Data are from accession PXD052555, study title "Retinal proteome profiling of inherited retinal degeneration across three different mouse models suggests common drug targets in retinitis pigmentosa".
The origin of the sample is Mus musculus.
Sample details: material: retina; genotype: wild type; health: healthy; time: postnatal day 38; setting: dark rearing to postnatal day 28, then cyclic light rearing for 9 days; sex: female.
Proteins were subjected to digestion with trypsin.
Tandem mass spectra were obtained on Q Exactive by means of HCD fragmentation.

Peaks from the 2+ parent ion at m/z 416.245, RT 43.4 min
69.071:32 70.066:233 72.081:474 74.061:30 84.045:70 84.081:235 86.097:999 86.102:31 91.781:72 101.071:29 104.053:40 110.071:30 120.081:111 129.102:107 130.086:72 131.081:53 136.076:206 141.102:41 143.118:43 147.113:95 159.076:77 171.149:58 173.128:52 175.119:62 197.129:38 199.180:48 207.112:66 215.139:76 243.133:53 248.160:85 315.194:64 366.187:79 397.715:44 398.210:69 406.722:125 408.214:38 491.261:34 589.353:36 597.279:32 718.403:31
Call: IEDIITK
Confidence: probable
Alternative assignments: n/a
Intensity explained: 45%
Bonds covered: 4 of 6
Assigned peaks: 147.113 is y1, 248.160 is y2, 589.353 is y5, 718.403 is y6, 243.133 is b2, 129.102 is y1-H2O, 130.086 is y1-NH3, 215.139 is a2, 74.061 is T immonium, 84.045 is E-H2O immonium, 84.081 is K-NH3 immonium, 86.097 is L/I immonium